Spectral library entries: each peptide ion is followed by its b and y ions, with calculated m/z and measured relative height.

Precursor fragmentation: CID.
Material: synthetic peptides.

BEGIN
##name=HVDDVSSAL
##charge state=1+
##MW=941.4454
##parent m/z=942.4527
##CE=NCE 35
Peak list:
290.171|10 "y_3"
352.162|40 "b_3"
377.203|10 "y_4"
467.188|230 "b_4"
476.271|20 "y_5"
566.257|460 "b_5"
653.289|240 "b_6"
706.325|40 "y_7"
740.321|210 "b_7"
811.358|1000 "b_8"
END

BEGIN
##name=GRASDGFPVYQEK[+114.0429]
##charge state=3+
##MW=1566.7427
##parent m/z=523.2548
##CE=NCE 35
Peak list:
244.117|10 "b_5++"
261.156|60 "y_1"
341.164|30 "y_4++"
346.162|170 "b_7++"
372.199|30 "b_4"
390.198|50 "y_2"
390.698|10 "y_5++"
394.688|110 "b_8++"
439.224|1000 "y_6++"
444.222|170 "b_9++"
487.226|40 "b_5"
512.759|10 "y_7++"
544.247|30 "b_6"
589.783|50 "b_11++"
654.304|130 "b_12++"
677.817|10 "y_11++"
681.320|120 "y_4"
691.316|620 "b_7"
780.389|40 "y_5"
877.441|140 "y_6"
887.437|10 "b_9"
END

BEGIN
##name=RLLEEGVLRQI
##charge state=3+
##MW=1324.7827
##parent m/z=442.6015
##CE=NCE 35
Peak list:
132.102|20 "y_1"
256.663|20 "b_4++"
260.160|40 "y_2"
265.176|220 "y_4++"
270.192|10 "b_2"
314.711|70 "y_5++"
321.184|30 "b_5++"
343.221|120 "y_6++"
349.695|130 "b_6++"
383.277|40 "b_3"
399.229|810 "b_7++"
407.743|30 "y_7++"
416.262|310 "y_3"
455.771|240 "b_8++"
512.319|120 "b_4"
529.346|1000 "y_4"
533.822|150 "b_9++"
597.851|550 "b_10++"
628.414|40 "y_5"
641.362|100 "b_5"
685.436|50 "y_6"
698.383|380 "b_6"
797.452|170 "b_7"
END

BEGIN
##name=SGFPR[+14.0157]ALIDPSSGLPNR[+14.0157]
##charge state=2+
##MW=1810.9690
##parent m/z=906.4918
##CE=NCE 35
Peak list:
400.230|10 "y_3"
760.931|10 "y_14++"
841.453|1000 "y_8"
856.504|10 "b_8"
956.480|10 "y_9"
971.531|950 "b_9"
1182.648|10 "y_11"
1253.685|20 "y_12"
1299.669|10 "b_13"
1412.753|50 "b_14"
1623.849|10 "b_16"
END

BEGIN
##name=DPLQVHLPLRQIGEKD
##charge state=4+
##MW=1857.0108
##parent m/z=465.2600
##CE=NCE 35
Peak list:
213.087|40 "b_2"
326.171|40 "b_3"
345.177|10 "y_6++"
345.682|60 "b_6++"
352.533|70 "y_9+++"
390.565|40 "b_10+++"
402.224|70 "b_7++"
448.204|10 "y_4"
454.230|30 "b_4"
468.937|20 "y_12+++"
511.623|190 "y_13+++"
528.296|330 "y_9++"
549.318|1000 "y_14+++"
553.298|20 "b_5"
575.665|20 "b_15+++"
581.669|110 "y_15+++"
584.838|60 "y_10++"
585.343|60 "b_10++"
653.367|20 "y_11++"
690.357|60 "b_6"
702.902|40 "y_12++"
798.946|20 "b_14++"
END

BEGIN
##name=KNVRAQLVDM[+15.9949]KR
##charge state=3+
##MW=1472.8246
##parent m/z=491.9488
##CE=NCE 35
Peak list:
175.119|80 "y_1"
225.628|57 "y_3++"
332.676|23 "y_5++"
389.218|34 "y_6++"
405.751|57 "b_7++"
450.249|103 "y_3"
453.247|46 "y_7++"
455.285|80 "b_8++"
512.799|103 "b_9++"
565.276|115 "y_4"
566.816|46 "y_9++"
569.352|11 "b_5"
586.316|11 "b_10++"
616.351|207 "y_10++"
650.364|92 "b_11++"
664.345|184 "y_5"
673.372|1000 "y_11++"
697.410|23 "b_6"
777.429|23 "y_6"
1171.625|23 "b_10"
END

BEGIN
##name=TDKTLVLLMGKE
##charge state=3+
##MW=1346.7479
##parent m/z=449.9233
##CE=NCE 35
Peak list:
148.060|30 "y_1"
217.082|70 "b_2"
232.612|70 "y_4++"
276.155|40 "y_2"
289.154|190 "y_5++"
329.692|40 "b_6++"
333.177|550 "y_3"
345.177|300 "b_3"
345.696|130 "y_6++"
386.234|380 "b_7++"
395.231|50 "y_7++"
442.776|290 "b_8++"
464.217|580 "y_4"
502.296|20 "y_9++"
508.296|550 "b_9++"
536.807|200 "b_10++"
559.309|100 "b_5"
566.344|1000 "y_10++"
577.301|370 "y_5"
600.855|270 "b_11++"
623.857|40 "y_11++"
658.377|240 "b_6"
690.385|80 "y_6"
771.461|240 "b_7"
884.545|100 "b_8"
END

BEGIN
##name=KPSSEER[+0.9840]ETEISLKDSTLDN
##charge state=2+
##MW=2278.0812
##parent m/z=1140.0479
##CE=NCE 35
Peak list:
462.219|20 "y_4"
529.262|30 "b_5"
549.251|80 "y_5"
658.304|90 "b_6"
664.278|40 "y_6"
744.365|20 "b_13++"
792.373|190 "y_7"
808.412|30 "b_14++"
815.389|30 "b_7"
865.926|60 "b_15++"
905.457|160 "y_8"
909.442|70 "b_16++"
944.432|100 "b_8"
959.966|20 "b_17++"
992.490|530 "y_9"
1016.508|60 "b_18++"
1027.474|80 "y_18++"
1045.480|110 "b_9"
1074.021|1000 "b_19++"
1076.000|20 "y_19++"
1105.573|150 "y_10"
1174.522|130 "b_10"
1234.616|30 "y_11"
1287.606|230 "b_11"
1335.664|130 "y_12"
1374.638|80 "b_12"
1464.706|370 "y_13"
1487.722|110 "b_13"
1615.817|40 "b_14"
1621.792|30 "y_14"
1730.844|60 "b_15"
1817.876|20 "b_16"
1879.877|30 "y_16"
1966.909|20 "y_17"
END

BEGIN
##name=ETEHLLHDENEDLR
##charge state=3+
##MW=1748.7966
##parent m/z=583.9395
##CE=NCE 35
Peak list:
175.119|10 "y_1"
288.203|460 "y_2"
403.230|10 "y_3"
488.230|20 "b_8++"
514.226|50 "y_8++"
552.751|20 "b_9++"
570.768|50 "y_9++"
610.283|20 "b_5"
627.310|40 "y_10++"
646.315|30 "y_5"
674.294|10 "b_11++"
695.839|40 "y_11++"
723.367|1000 "b_6"
731.808|360 "b_12++"
760.360|40 "y_12++"
775.358|30 "y_6"
890.385|50 "y_7"
END

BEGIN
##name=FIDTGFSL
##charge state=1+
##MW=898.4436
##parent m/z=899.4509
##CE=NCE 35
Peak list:
261.160|20 "b_2"
366.202|10 "y_3"
376.187|70 "b_3"
423.224|30 "y_4"
477.234|100 "b_4"
524.271|150 "y_5"
534.256|140 "b_5"
639.298|230 "y_6"
681.324|1000 "b_6"
752.383|10 "y_7"
768.356|990 "b_7"
END

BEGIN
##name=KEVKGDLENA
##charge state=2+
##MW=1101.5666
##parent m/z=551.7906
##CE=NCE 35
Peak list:
204.098|45 "y_2"
258.145|34 "b_2"
329.182|22 "b_6++"
333.140|22 "y_3"
357.213|101 "b_3"
373.688|34 "y_7++"
385.724|34 "b_7++"
423.222|34 "y_8++"
446.225|79 "y_4"
450.245|146 "b_8++"
485.308|202 "b_4"
487.743|34 "y_9++"
507.267|1000 "b_9++"
542.330|573 "b_5"
618.273|22 "y_6"
657.357|101 "b_6"
746.368|90 "y_7"
770.441|67 "b_7"
845.436|135 "y_8"
899.483|270 "b_8"
974.479|180 "y_9"
END

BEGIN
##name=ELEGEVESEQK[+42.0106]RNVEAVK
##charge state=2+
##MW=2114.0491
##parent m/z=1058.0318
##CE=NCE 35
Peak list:
317.218|120 "y_3"
429.198|50 "b_4"
446.261|190 "y_4"
545.329|80 "y_5"
557.322|80 "y_9++"
558.241|130 "b_5"
657.309|200 "b_6"
659.372|90 "y_6"
665.360|210 "y_11++"
729.881|80 "y_12++"
779.415|520 "y_13++"
786.352|380 "b_7"
815.473|330 "y_7"
835.405|390 "b_14++"
843.936|60 "y_14++"
872.447|1000 "y_15++"
873.384|290 "b_8"
899.926|100 "b_15++"
935.445|370 "b_16++"
936.969|320 "y_16++"
984.979|170 "b_17++"
985.579|440 "y_8"
993.511|490 "y_17++"
1002.426|50 "b_9"
1113.637|370 "y_9"
1130.485|30 "b_10"
1242.680|220 "y_10"
1300.590|90 "b_11"
1329.712|560 "y_11"
1456.691|180 "b_12"
1458.755|320 "y_12"
1557.823|100 "y_13"
1570.734|70 "b_13"
1669.803|280 "b_14"
1743.887|20 "y_15"
1798.845|480 "b_15"
1869.882|170 "b_16"
1872.930|20 "y_16"
1968.951|70 "b_17"
END